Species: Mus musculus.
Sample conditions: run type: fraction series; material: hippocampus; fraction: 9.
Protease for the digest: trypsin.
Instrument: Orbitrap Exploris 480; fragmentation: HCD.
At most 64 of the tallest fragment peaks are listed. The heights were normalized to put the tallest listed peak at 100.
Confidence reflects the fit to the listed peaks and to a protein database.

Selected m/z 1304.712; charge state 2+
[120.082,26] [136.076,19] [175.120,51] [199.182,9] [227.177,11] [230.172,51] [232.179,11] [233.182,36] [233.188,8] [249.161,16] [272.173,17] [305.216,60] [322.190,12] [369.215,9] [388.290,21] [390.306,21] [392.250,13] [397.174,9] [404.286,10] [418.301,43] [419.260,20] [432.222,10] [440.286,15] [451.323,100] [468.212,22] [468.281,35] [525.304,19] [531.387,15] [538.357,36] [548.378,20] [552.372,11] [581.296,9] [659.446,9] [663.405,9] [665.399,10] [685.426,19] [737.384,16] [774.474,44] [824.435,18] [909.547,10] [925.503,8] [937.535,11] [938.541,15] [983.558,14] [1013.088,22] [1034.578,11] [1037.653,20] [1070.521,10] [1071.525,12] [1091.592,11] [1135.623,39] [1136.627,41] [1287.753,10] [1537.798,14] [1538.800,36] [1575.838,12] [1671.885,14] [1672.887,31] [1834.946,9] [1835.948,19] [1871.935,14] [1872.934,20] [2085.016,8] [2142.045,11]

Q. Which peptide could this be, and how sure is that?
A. (tmtpro)-LLQDYPPNLDTPLPYLEFR - 99%

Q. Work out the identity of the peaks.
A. [(120.082, "Imm-F"), (136.076, "Imm-Y"), (175.120, "y1"), (305.216, "whole tag"), (322.190, "y2"), (390.306, "a1"), (418.301, "b1"), (531.387, "b2"), (659.446, "b3"), (774.474, "b4"), (824.435, "y6"), (909.547, "a5"), (937.535, "b5"), (1135.623, "y9"), (1136.627, "y9 iso1"), (1671.885, "b12"), (1834.946, "y15"), (1835.948, "y15 iso1")]